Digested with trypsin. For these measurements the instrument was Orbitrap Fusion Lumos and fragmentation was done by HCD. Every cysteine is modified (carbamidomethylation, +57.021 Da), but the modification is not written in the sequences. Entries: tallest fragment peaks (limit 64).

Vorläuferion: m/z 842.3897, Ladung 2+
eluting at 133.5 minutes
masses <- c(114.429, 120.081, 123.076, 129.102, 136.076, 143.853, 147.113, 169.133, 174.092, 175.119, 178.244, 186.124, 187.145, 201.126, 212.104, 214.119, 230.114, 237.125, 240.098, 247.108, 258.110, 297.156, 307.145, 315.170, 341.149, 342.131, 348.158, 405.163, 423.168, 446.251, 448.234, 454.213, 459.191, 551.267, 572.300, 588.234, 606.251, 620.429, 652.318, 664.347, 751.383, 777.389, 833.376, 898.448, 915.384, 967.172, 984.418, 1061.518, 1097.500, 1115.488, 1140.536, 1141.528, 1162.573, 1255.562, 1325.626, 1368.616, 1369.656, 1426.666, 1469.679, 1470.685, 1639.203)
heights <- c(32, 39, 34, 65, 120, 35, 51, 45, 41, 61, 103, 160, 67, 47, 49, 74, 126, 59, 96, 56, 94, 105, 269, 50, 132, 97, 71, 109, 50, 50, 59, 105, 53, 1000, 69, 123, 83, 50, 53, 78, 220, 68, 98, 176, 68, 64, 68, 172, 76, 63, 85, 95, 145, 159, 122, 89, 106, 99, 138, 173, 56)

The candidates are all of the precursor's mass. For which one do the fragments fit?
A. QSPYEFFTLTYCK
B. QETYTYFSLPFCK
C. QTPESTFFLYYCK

B
Matched b and y ions per candidate: 2 for A, 12 for B and 4 for C.

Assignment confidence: very strong, 99%
Marked peaks: 147.11 = y1+; 307.15 = y2+; 454.21 = y3+; 551.27 = y4+; 664.35 = y5+; 751.38 = y6+; 898.45 = y7+; 1061.52 = y8+; 1162.57 = y9+; 1325.63 = y10+; 1426.67 = y11+; 258.11 = b2+; 129.10 = y1-H2O+; 240.10 = b2-H2O+; 341.15 = b3-H2O+; 342.13 = b3-NH3+; 606.25 = b5-NH3+; 915.38 = b7-H2O+; 1115.49 = b9-H2O+; 230.11 = a2+; 833.38 = precursor-H2O++; 201.13 = SL internal; 405.16 = PFC internal; 120.08 = imm(F); 136.08 = imm(Y)